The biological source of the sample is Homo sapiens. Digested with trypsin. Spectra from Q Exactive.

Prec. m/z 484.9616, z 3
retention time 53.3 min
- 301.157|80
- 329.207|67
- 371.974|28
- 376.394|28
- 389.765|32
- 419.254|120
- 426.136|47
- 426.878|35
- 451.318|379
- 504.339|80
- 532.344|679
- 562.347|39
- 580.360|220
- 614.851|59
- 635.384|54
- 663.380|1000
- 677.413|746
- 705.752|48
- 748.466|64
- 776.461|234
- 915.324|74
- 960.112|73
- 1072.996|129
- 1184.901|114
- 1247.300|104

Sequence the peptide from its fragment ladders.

The uncharged mass of the precursor at m/z 484.9616 (3+) is 1451.863 Da.

In the y series, reading runs from the C-terminus and begins at water plus a proton (19.018):
y1 451.318: +432.300 = K(+304.21)
y2 580.360: +129.042 = E
y3 677.413: +97.053 = P
MH+ exceeds the last y ion by 775.46, corresponding to an unresolved gap

Take a proton (1.007) as the start and read the b series from the N-terminus:
b 419.254: +418.247 = a gap consistent with N, or G + G, after taking off the terminal +304.21
b 532.344: +113.090 = L/I
b 663.380: +131.036 = M
b 776.461: +113.081 = L/I
Step from the last b ion to MH+ less water: 658.40 = an unresolved gap

Putting the steps together: (418.247 Da)LMLPEK(tmtpro). This is not a full sequence. Leu and Ile weigh the same, so both are written L.

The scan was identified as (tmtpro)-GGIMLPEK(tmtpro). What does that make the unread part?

418.247 Da is (tmtpro)-GG, whose residues add up to 418.250.
Peptide mass: 1451.867 Da (calculated).

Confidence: 99%
Fragment ions: 663.380 b4, 677.413 y3, 532.344 b3, 451.318 y1, 776.461 b5, 580.360 y2, 419.254 b2, 504.339 a3, 748.466 a5, 635.384 a4, 562.347 y2-H2O